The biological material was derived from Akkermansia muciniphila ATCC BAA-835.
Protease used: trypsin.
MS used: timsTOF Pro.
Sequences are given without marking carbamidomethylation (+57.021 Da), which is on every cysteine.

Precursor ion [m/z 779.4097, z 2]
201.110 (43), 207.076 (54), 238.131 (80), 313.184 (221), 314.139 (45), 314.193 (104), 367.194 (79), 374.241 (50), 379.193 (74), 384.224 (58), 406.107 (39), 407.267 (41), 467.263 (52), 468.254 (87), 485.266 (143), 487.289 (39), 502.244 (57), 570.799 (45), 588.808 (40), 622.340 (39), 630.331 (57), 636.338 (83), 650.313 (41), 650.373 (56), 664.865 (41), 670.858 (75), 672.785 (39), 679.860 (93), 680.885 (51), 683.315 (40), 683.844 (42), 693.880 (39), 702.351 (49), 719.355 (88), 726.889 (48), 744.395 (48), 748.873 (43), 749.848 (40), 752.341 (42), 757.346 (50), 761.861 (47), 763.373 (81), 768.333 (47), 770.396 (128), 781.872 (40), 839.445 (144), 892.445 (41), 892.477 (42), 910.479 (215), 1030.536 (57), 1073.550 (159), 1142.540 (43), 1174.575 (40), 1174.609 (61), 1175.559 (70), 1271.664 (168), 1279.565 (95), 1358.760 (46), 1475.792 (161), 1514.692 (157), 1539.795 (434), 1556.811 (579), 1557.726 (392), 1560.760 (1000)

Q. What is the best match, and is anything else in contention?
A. {"AQLATYATTETLFK": "99%"}

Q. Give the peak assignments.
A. y3 at 407.27, y7 at 839.45, y8 at 910.48, y9 at 1073.55, y10 at 1174.61, y12++ at 679.86, b3 at 313.18, b4 at 384.22, b5 at 485.27, b7 at 719.36, y8-H2O at 892.48, y12-H2O++ at 670.86, b4-NH3 at 367.19, b5-H2O at 467.26, b5-NH3 at 468.25, b6-H2O at 630.33, b7-NH3 at 702.35, precursor-H2O++ at 770.40

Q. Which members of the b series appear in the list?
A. b3, b4, b5 and b7.